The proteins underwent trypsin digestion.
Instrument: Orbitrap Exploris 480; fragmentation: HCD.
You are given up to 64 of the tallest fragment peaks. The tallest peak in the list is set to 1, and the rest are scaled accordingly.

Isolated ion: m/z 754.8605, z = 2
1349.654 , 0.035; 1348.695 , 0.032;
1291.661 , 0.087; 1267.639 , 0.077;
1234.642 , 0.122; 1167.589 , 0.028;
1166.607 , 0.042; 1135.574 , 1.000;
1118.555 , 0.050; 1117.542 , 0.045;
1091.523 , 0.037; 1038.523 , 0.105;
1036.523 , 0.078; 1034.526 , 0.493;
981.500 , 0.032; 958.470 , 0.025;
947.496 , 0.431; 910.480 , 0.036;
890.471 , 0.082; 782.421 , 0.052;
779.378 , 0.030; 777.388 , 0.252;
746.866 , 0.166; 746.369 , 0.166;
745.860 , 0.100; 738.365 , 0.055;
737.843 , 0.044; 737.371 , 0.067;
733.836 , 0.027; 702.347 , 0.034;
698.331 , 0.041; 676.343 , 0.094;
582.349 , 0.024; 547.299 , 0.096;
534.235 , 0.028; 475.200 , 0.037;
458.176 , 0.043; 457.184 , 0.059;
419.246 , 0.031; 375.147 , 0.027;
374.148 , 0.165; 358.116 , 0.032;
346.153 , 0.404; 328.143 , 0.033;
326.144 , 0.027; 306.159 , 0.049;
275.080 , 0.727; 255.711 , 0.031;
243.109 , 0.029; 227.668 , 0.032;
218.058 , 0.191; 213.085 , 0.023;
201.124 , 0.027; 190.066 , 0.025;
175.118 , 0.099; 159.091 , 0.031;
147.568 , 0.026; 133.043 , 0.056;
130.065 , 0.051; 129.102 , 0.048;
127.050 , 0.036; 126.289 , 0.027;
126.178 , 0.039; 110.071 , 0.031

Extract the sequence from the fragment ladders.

The precursor sits at m/z 754.8605 with charge 2+, so the neutral mass is 1507.706 Da.

y ladder from the C-terminus, baseline water + proton = 19.018:
y1 175.118: +156.100 = R
y2 306.159: +131.041 = M
y3 419.246: +113.087 = L/I
y4 547.299: +128.053 = Q
y5 676.343: +129.044 = E
y6 777.388: +101.045 = T
y7 890.471: +113.083 = L/I
y8 947.496: +57.025 = G
y9 1034.526: +87.030 = S
y10 1135.574: +101.048 = T
y11 1234.642: +99.068 = V
y12 1291.661: +57.019 = G
y13 1348.695: +57.034 = G
Between the last y ion and the whole peptide (MH+): 160.02 = C(+57.02)

b ladder (N-terminus first), start = proton (1.007):
b2 218.058: +217.051 = a gap that fits C(+57.02) + G (order open)
b3 275.080: +57.022 = G
b4 374.148: +99.068 = V
b5 475.200: +101.052 = T

The matching peptide is C[Carbamidomethyl]GGVTSGLTEQLMR; 1507.712 Da is its calculated mass. The mass differences alone cannot distinguish L from I.

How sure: confident
Ions assigned: 175.118 is y1, 306.159 is y2, 419.246 is y3, 547.299 is y4, 676.343 is y5, 777.388 is y6, 890.471 is y7, 947.496 is y8, 1034.526 is y9, 1135.574 is y10, 1234.642 is y11, 1291.661 is y12, 1348.695 is y13, 218.058 is b2, 275.080 is b3, 374.148 is b4, 475.200 is b5, 1118.555 is y10-NH3, 457.184 is b5-H2O, 133.043 is a1, 190.066 is a2, 346.153 is a4, 745.860 is precursor-H2O++, 201.124 is internal-VT